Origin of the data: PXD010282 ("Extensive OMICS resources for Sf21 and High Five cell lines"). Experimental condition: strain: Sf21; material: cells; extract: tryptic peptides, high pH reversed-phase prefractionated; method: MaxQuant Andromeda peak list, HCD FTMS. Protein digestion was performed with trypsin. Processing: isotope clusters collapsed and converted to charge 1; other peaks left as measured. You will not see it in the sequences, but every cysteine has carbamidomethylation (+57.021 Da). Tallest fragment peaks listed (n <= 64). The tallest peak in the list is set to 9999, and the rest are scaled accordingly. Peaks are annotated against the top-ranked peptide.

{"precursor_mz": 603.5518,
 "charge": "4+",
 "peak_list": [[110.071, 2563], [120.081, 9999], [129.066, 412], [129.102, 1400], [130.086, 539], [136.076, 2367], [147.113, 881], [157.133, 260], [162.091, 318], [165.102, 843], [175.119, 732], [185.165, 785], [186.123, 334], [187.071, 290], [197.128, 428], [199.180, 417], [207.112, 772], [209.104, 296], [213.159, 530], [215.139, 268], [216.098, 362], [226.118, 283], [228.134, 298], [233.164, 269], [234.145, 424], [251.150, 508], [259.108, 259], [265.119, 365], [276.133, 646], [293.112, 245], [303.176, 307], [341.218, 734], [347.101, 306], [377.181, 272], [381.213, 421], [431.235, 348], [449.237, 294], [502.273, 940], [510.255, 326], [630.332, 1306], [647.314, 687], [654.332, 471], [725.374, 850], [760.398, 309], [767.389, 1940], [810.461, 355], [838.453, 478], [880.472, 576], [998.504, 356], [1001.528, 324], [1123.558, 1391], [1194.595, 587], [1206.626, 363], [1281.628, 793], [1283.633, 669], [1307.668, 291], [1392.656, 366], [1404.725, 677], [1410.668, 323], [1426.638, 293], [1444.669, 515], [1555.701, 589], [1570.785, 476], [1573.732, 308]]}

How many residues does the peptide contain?
21 residues long.

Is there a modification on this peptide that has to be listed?
No reportable modification.

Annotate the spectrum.
y1 +R 175.12
y2 +Q 303.18
y3 +Q 431.24
y4 +A 502.27
y5 +Q 630.33
y6 +H 767.39
y7 +L 880.47
y10 +GGE 1123.56
y11 +A 1194.60
y12 +S 1281.63
y13 +E 1410.67
y14 +Y 1573.73
b2 +FQ 276.13
b5 +QLH 654.33
b6 +A 725.37
b7 +L 838.45
y13-H2O 1392.66
b2-NH3 259.11
a7 810.46
int(AG) 129.07
int(GE) 187.07
int(HA) 209.10
int(SAG) 216.10
int(LH) 251.15
int(YE-CO) 265.12
int(YE) 293.11
Imm-H 110.07
Imm-F 120.08
Imm-Y 136.08

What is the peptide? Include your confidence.
FQQLHALYESAGGELHQAQQR
Certainty: 0.99

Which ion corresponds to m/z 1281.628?
The m/z 1281.628 peak is y12, meaning the last 12 residues (SAGGELHQAQQR), charge 1+.

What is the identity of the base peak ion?
The peak at m/z 120.081 comes from Imm-F, that is, the immonium ion of phenylalanine.

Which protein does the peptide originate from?
Mediator of RNA polymerase II transcription subunit 25 (LOC118277503, A0A9R0DG77, Spodoptera frugiperda), residues 176 to 196 (shared; other genes: 1).

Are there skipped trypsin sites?
No.